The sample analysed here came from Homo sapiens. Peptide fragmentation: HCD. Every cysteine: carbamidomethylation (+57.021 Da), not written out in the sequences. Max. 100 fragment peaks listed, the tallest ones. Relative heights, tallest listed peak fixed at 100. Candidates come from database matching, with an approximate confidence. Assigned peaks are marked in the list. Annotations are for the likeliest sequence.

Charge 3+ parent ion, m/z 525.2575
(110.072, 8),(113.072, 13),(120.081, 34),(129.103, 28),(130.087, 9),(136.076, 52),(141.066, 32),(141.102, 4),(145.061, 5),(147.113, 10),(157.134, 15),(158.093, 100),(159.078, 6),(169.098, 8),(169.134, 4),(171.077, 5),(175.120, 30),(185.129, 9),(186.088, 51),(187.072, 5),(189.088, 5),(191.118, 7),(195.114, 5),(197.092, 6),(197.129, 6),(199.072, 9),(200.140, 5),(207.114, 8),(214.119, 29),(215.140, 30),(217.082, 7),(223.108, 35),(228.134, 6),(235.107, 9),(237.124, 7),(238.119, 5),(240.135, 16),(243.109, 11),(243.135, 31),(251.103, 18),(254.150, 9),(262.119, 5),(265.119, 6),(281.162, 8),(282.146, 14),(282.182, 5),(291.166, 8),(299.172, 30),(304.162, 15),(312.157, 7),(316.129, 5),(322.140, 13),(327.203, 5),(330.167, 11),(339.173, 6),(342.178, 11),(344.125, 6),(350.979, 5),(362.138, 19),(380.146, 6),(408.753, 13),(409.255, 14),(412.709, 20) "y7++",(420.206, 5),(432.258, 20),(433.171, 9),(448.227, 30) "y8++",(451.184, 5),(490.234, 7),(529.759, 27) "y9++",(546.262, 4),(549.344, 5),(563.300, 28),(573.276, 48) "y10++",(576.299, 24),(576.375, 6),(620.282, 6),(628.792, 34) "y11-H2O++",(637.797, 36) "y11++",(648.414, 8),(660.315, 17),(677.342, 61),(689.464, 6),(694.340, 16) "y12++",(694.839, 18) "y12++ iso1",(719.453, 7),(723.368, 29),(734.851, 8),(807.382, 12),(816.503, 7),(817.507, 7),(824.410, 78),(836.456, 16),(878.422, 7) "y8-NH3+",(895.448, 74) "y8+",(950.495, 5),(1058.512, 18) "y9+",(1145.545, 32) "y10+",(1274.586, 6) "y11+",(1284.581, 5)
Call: N[Deamidated]ALESYAFNMKSVV, 0.30 or NALESYAFNMKSVV isolated at M+1, 0.30
Deamidation and a 13C precursor both add about 1 Da.
Measured neutral mass: 1572.751 Da